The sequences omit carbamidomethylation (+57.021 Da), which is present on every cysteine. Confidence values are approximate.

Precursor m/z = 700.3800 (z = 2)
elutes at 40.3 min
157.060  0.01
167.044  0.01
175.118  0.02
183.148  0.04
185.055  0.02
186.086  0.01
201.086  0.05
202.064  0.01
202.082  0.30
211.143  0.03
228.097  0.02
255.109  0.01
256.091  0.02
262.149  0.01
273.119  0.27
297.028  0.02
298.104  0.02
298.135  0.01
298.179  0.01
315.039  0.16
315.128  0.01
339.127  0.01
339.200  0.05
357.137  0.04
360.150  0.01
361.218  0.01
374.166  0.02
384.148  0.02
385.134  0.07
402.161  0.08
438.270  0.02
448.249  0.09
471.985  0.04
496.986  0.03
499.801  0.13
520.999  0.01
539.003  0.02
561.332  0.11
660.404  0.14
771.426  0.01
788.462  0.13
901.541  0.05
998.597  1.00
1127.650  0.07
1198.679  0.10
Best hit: SNAEPLQVLSVSR
Reliability: 0.99
Other possibilities: none
Modified residues: none
Elemental formula: C59H102N18O21
Mass error: -0.9 ppm
Protein match: Chymotrypsin-like protease CTRL-1 (CTRL, P40313)
Protein positions: 94-106
Taxon: Homo sapiens
Observed mass: 1398.745 Da
Interpreted peaks: 175.12: y1 | 183.15: internal PL-28 | 185.06: b2-17 | 186.09: internal NA | 201.09: internal AE | 202.08: b2 | 211.14: internal PL | 255.11: b3-18 | 256.09: b3-17 | 262.15: y2 | 273.12: b3 | 315.13: internal NAE | 339.20: internal PLQ | 361.22: y3 | 374.17: a4 | 384.15: b4-18 | 385.13: b4-17 | 402.16: b4 | 438.27: internal PLQV | 448.25: y4 | 499.80: y9^2+ | 561.33: y5 | 660.40: y6 | 771.43: y7-17 | 788.46: y7 | 901.54: y8 | 998.60: y9 | 1127.65: y10 | 1198.68: y11

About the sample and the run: The sample material stems from Homo sapiens. For these spectra the fragmentation method was HCD.